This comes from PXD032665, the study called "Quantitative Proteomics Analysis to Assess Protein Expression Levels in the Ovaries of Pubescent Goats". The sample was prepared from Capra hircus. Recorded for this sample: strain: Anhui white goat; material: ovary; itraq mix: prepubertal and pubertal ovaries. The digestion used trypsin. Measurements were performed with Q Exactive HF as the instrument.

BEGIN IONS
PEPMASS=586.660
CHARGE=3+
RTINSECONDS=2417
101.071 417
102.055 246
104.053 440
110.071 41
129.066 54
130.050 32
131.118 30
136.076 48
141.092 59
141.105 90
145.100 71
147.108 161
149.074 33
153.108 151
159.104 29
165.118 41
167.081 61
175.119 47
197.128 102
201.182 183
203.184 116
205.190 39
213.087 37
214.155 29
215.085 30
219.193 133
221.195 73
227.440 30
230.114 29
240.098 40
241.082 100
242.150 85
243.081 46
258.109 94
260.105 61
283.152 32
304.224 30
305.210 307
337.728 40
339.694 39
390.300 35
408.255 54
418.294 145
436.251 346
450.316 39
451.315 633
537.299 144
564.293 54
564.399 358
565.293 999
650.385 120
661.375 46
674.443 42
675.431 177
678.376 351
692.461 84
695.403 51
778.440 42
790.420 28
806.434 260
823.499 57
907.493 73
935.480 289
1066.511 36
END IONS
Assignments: 451.32: y1 +K[iTRAQ8plex], 564.40: y2 +L, 692.46: y3 +Q, 823.50: y4 +M, 436.25: b1 +[iTRAQ8plex]-M, 565.29: b2 +E, 678.38: b3 +I, 806.43: b4 +Q, 935.48: b5 +E, 1066.51: b6 +M, 674.44: y3-H2O, 675.43: y3-NH3, 408.26: a1, 537.30: a2, 650.39: a3, 778.44: a4, 214.16: internal IQ-CO, 230.11: internal QE-CO, 240.10: internal QE-H2O, 242.15: internal IQ, 258.11: internal QE, 260.11: internal MQ, 101.07: Q immonium, 102.06: E immonium, 104.05: M immonium, 305.21: tag ion
Call: [iTRAQ8plex]-MEIQEMQLK[iTRAQ8plex]
Conf.: tentative, 50%
Not ruled out: [iTRAQ8plex]-MELQEMQLK[iTRAQ8plex] (tentative, 50%)